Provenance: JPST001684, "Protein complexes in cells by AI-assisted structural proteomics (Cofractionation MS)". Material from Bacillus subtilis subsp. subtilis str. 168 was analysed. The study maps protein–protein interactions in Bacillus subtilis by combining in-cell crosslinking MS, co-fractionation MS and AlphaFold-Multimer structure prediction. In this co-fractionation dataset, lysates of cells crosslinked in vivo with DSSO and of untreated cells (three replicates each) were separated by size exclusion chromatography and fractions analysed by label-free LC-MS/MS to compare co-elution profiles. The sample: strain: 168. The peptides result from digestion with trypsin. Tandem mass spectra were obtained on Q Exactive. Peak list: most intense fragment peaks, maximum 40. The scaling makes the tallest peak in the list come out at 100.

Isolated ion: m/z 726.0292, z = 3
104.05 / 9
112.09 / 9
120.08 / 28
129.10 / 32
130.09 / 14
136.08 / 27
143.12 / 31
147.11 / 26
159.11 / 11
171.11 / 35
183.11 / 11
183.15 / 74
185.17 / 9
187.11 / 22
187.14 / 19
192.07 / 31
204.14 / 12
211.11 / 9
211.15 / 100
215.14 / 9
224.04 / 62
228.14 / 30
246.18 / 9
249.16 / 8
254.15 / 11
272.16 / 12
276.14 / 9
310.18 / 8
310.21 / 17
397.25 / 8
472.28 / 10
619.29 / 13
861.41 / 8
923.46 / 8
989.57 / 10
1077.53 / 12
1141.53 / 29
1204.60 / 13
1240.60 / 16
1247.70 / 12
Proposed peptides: {"LNNAFQNGITLEEIN(deam)GHYK": "85%"}
Chemical formula: C96H146N26O32 | Theoretical neutral mass: 2175.0596 Da | Cleavages seen: 6 of 18 | Organism: Bacillus subtilis | Order not shown by the fragments: L1-N2, N3-I9, T10-E12, E13-I14, N15-H17
What each peak is:
147.11  y1
310.18  y2
619.29  y5
861.41  y7
1204.60  y10
228.14  b2
129.10  y1-18
130.09  y1-17
211.11  b2-17
254.15  int(GIT-18)
272.16  int(GIT)
120.08  immonium F
136.08  immonium Y